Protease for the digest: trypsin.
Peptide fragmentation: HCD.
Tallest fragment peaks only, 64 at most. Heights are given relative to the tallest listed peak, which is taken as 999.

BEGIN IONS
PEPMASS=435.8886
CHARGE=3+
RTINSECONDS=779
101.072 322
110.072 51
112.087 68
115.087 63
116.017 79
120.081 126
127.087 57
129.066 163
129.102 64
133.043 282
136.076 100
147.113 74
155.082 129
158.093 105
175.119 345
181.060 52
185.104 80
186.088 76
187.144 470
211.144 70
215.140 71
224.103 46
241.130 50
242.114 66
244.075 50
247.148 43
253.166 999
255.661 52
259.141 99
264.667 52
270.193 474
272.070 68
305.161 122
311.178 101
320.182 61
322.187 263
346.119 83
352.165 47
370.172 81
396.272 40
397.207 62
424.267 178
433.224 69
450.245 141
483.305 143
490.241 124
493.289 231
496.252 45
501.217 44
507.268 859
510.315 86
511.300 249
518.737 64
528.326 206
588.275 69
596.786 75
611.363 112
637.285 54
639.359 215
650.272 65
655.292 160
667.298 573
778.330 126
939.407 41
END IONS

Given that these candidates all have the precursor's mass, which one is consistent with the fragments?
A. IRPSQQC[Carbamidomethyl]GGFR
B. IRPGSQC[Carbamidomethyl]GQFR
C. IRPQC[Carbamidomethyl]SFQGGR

Answer: B
b and y ion matches: 6 for A, 13 for B and 5 for C.

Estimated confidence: 99%
Peak annotations:
  253.166 b2-NH3
  507.268 y4
  667.298 y5
  270.193 b2
  175.119 y1
  101.072 imm(Q)
  133.043 imm(C(cam))
  322.187 y2
  511.300 b5
  493.289 b5-H2O
  639.359 b6
  424.267 b4
  483.305 a5
  450.245 y3
  155.082 int. PG
  120.081 imm(F)
  778.330 y6-NH3
  490.241 y4-NH3
  305.161 y2-NH3
  611.363 a6
  158.093 y1-NH3
  311.178 b6-H2O(2+)
  346.119 int. QC[Carbamidomethyl]G
  370.172 int. PGSQ
  186.088 int. GQ
  596.786 y10(2+)
  588.275 y10-NH3(2+)
  433.224 y3-NH3
  112.087 imm(R-NH3)
  242.114 int. PGS
  650.272 y5-NH3
  518.737 y9(2+)
  320.182 b6(2+)
  127.087 b2-NH3(2+)
  224.103 int. PGS-H2O
  247.148 b5-H2O(2+)
  939.407 y8
  396.272 a4